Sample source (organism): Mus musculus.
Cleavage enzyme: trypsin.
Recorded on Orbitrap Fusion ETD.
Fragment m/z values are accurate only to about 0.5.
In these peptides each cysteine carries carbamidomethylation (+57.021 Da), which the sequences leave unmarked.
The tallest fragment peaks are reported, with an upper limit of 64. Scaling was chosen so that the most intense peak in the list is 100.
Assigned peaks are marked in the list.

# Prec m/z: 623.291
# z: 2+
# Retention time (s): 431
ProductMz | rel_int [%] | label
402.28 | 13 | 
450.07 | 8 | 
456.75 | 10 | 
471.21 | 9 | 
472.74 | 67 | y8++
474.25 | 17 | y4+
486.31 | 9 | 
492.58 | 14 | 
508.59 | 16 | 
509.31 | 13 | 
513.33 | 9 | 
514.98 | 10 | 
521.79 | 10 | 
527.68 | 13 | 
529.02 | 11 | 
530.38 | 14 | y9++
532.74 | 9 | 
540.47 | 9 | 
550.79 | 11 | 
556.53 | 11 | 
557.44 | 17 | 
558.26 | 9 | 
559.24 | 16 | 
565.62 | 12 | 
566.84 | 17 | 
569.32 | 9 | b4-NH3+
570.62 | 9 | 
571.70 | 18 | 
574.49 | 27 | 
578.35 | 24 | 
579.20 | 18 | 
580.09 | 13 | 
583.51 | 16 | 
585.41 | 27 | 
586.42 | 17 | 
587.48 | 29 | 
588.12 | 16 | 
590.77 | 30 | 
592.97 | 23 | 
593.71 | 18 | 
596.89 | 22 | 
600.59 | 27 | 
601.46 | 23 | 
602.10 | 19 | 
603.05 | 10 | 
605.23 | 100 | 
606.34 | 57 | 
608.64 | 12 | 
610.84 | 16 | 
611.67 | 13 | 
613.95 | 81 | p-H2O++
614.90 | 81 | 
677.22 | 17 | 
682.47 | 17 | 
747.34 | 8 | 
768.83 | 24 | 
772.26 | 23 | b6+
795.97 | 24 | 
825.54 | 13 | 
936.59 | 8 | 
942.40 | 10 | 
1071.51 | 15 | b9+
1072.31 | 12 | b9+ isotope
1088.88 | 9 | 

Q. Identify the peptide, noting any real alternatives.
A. WDRQGENGQR, probability 99%

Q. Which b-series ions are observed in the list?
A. b6 and b9.

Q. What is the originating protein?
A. Fibronectin (Fn1, P11276), residues 2354 to 2363.